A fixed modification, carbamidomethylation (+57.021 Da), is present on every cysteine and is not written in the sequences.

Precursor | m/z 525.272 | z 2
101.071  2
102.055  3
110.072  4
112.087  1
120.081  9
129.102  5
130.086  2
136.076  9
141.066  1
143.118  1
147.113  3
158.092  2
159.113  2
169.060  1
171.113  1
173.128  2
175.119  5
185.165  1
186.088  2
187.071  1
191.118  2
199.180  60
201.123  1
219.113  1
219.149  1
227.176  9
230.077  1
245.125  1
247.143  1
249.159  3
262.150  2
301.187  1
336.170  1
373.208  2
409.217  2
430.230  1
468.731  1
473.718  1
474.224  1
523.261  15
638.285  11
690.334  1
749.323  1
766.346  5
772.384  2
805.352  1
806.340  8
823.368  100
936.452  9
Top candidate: LIGQDNFSR (99%)
Modifications: none; Elemental formula: C45H72N14O15; Monoisotopic mass: 1048.5302 Da; Matched intensity: 82%; Precursor neutral mass: 1048.529 Da; Stretches of unproven order: none
Peak identities: {"175.119": "y1 +R", "262.150": "y2 +S", "409.217": "y3 +F", "523.261": "y4 +N", "638.285": "y5 +D", "766.346": "y6 +Q", "823.368": "y7 +G", "936.452": "y8 +I", "468.731": "y8^2", "227.176": "b2 +LI", "158.092": "y1-17", "245.125": "y2-17", "749.323": "y6-17", "805.352": "y7-18", "806.340": "y7-17", "199.180": "a2", "143.118": "int IG-28", "171.113": "int IG", "186.088": "int GQ", "230.077": "int DN", "101.071": "immonium Q", "112.087": "immonium R-17", "120.081": "immonium F"}

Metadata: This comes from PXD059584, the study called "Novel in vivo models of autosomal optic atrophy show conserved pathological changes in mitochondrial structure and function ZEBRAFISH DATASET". The biological material was derived from Danio rerio. Experimental condition: material: larval heads. Digestion was done with trypsin. The instrument in this experiment was Q Exactive. Processing: isotope clusters collapsed and converted to charge 1; other peaks left as measured.